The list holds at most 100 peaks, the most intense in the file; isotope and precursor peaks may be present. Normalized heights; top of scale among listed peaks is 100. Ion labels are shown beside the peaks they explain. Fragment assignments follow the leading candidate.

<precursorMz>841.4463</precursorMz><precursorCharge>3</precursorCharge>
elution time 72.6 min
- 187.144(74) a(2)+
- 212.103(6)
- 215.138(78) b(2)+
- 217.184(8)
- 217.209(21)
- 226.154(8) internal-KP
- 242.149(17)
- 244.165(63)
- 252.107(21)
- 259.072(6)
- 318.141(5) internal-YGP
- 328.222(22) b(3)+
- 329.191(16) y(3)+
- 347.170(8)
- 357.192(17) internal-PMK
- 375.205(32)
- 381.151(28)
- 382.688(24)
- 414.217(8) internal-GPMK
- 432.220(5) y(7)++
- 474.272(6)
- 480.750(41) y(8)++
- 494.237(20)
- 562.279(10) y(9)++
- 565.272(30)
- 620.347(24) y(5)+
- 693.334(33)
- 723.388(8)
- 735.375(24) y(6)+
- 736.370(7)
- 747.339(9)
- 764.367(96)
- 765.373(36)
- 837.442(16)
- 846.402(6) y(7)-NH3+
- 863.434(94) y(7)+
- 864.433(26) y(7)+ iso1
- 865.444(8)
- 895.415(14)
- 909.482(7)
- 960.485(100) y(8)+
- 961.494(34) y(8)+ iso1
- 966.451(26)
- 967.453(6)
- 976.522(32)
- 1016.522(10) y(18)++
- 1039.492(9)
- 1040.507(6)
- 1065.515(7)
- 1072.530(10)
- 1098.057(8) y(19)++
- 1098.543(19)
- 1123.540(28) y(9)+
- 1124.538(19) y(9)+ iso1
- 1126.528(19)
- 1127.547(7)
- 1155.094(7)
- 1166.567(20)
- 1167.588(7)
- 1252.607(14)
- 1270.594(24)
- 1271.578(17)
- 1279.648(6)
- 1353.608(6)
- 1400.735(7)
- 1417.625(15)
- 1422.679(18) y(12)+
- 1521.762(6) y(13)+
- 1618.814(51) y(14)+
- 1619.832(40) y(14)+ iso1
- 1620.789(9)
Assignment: TLLYGPMKPVGLEYPQDYKGPR - very likely, 90%
Calculated mass: 2521.3039 Da | Mass error: +5.2 ppm | Matched intensity: 49% | Bonds covered: 12 of 21 | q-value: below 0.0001 | Organism: Streptococcus mutans | Measured neutral mass: 2521.317 Da
Likely interfering peptide: NHELAQAVIQM(ox)GSSSDYTVVMPK (3+, m/z 841.08): y(2)+ 244.165, b(2)+ 252.107, y(3)+ 375.205, b(3)+ 381.151, y(4)+ 474.272, b(4)+ 494.237, b(5)+ 565.272, b(7)+ 764.367, b(9)+ 976.522, y(12)+ 1270.594, y(13)+ 1417.625

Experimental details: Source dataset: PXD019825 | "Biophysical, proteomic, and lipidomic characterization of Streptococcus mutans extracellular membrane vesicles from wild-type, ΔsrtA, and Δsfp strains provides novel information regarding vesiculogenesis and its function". Species: Streptococcus mutans serotype C. Sample conditions: material: cytoplasmic membrane; medium: Terleckyj defined medium; genotype: srtA deletion. Digested with trypsin. Source instrument: Q Exactive HF.